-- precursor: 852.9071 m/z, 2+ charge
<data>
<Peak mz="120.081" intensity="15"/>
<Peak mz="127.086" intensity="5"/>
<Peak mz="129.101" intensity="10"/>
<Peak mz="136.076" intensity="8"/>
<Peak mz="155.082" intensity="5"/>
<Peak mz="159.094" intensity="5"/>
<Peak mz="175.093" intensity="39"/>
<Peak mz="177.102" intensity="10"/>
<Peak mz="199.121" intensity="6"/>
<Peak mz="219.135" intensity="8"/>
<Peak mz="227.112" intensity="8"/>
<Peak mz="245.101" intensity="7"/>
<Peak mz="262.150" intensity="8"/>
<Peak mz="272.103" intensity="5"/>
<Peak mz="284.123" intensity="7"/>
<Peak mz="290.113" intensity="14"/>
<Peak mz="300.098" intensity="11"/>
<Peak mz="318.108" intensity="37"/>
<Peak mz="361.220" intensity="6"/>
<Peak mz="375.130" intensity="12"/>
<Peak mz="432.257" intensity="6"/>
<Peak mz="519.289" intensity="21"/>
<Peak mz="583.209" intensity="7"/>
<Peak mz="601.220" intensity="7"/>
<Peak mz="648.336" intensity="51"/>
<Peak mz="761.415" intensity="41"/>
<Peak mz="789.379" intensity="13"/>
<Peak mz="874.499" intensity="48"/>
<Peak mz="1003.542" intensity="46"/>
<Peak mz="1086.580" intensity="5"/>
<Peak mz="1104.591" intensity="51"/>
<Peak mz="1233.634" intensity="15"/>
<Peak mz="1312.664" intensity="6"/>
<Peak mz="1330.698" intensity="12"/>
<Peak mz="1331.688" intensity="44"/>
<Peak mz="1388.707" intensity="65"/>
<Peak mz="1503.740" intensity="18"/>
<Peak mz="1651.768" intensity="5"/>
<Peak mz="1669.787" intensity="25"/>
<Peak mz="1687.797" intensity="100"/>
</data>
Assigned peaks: 262.15 [y2+], 361.22 [y3+], 432.26 [y4+], 519.29 [y5+], 648.34 [y6+], 761.42 [y7+], 874.50 [y8+], 1003.54 [y9+], 1104.59 [y10+], 1233.63 [y11+], 1330.70 [y12+], 318.11 [b2+], 375.13 [b3+], 601.22 [b5+], 1086.58 [y10-H2O+], 1312.66 [y12-H2O+], 300.10 [b2-H2O+], 290.11 [a2+], 127.09 [GP-CO internal], 155.08 [GP internal], 284.12 [GPE internal], 159.09 [imm W]
Best candidate: W(ox)DGPETELIESAVSR - fair

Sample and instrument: The sample analysed here came from Acipenser baerii. Experimental condition: material: seminal plasma; treatment: LH-RH injection. enzyme=trypsin. Instrument: Orbitrap Exploris 480.